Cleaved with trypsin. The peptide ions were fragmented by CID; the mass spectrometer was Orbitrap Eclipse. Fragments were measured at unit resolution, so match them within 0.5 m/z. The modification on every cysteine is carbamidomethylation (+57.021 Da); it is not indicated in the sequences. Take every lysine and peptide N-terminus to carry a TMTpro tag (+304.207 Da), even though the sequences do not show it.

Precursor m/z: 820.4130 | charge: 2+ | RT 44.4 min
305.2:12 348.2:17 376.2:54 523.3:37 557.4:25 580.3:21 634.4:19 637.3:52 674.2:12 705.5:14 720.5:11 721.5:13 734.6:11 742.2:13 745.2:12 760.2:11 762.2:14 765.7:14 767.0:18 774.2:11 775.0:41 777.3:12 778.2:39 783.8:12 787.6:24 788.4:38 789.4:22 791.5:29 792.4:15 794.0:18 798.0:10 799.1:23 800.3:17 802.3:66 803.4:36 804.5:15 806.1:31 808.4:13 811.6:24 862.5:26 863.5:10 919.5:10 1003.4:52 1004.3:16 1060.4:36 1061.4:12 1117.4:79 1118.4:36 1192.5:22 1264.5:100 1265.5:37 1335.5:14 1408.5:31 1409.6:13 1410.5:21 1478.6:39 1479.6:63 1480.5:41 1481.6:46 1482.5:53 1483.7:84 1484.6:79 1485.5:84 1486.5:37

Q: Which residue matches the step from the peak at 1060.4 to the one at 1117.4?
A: The gap comes to 57.0. The residue that fits is glycine (G), residue mass 57.0.

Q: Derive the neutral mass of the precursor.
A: Neutral mass = 2 × (m/z − 1.00728) = 1638.811 Da.

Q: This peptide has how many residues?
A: The peptide has 14 residues.

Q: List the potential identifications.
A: AFGGPGAGCISEGR
Assignment confidence: 99%

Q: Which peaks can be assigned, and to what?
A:
ion	m/z
y7	778.2
y10	1003.4
y11	1060.4
y12	1117.4
y13	1264.5
b1	376.2
b2	523.3
b3	580.3
b4	637.3
b6	791.5
b7	862.5
b8	919.5
b10	1192.5
b12	1408.5
a1	348.2
prec-H2O(2+)	811.6
b6 iso1	792.4
b7 iso1	863.5
y10 iso1	1004.3
y12 iso1	1118.4
y13 iso1	1265.5
b12 iso1	1409.6

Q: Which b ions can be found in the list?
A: b1, b2, b3, b4, b6, b7, b8, b10 and b12.

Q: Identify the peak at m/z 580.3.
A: The signal at m/z 580.3 is annotated b3: the first 3 residues (AFG), charge 1+.

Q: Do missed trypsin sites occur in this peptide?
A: There are none.

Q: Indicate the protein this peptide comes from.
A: Fructosamine-3-kinase (FN3K, Q9H479), residues 16 to 29.